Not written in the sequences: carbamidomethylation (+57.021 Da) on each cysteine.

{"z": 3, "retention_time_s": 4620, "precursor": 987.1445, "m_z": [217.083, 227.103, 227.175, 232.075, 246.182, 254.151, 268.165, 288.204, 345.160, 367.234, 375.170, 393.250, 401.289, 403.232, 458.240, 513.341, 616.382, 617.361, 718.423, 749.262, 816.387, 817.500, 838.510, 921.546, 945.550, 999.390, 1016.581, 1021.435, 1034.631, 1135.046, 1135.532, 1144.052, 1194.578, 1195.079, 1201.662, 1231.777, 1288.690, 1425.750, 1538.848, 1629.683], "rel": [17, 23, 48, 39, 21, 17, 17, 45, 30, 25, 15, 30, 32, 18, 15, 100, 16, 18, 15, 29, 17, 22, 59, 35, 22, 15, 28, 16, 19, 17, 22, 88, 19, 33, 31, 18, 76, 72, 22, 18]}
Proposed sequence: LIACLTPEYDEDIHSNAAQSLTDIIR at M+1
Assignment confidence: leaning, 75%
Not ruled out: none in contention
Interpreted peaks: internal TD 217.083; internal PE 227.103; b2 227.175; internal AC 232.075; y2 288.204; internal IAC 345.160; internal CLT 375.170; y3 401.289; b4 458.240; y5 617.361; internal PEYDED 749.262; y8 945.550; y9 1016.581; y20-H2O^2+ 1135.046; y20-NH3^2+ 1135.532; y20^2+ 1144.052; y21^2+ 1194.578; y21^2+ isotope 1195.079; y11 1201.662; y12 1288.690; y13 1425.750; y14 1538.848

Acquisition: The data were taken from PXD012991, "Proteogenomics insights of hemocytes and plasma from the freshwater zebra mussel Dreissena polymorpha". This one is from Dreissena polymorpha. Proteins were proteolysed with trypsin. Acquired on Q Exactive.